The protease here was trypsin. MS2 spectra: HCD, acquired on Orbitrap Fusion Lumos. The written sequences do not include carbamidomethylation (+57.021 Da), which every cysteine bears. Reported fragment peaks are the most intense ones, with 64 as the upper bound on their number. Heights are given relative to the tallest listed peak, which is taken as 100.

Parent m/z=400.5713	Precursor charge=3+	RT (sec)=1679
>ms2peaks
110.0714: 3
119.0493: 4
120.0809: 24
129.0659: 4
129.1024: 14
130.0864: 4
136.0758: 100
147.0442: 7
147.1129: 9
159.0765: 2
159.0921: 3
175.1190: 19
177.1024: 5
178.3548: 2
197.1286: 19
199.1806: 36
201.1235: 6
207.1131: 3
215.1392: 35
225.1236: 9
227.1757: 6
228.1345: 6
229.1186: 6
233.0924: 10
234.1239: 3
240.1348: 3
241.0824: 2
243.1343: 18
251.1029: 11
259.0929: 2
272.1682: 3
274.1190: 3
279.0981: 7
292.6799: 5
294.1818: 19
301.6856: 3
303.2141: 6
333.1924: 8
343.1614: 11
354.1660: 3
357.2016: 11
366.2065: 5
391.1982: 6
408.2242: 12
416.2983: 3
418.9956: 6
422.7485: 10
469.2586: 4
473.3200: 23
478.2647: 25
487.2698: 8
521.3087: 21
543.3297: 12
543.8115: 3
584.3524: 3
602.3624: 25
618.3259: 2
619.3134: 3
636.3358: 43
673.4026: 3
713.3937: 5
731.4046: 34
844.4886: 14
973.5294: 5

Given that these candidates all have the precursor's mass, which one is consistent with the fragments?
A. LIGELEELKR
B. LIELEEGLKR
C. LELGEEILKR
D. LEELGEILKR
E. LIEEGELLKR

B; LIELEEGLKR. Matched b and y ions stand at 7 for A, 14 for B, 7 for C, 5 for D and 9 for E.

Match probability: 99%
What each peak is: a2 = 199.1806, y6 = 731.4046, y5 = 602.3624, y8-H2O++ = 478.2647, y4 = 473.3200, y1 = 175.1190, y7 = 844.4886, y6-H2O++ = 357.2016, y7++ = 422.7485, y8++ = 487.2698, b2 = 227.1757, y2 = 303.2141, y6++ = 366.2065, y8 = 973.5294, y6-H2O = 713.3937, y5-H2O++ = 292.6799, y5-H2O = 584.3524, y3 = 416.2983, y5++ = 301.6856, y9++ = 543.8115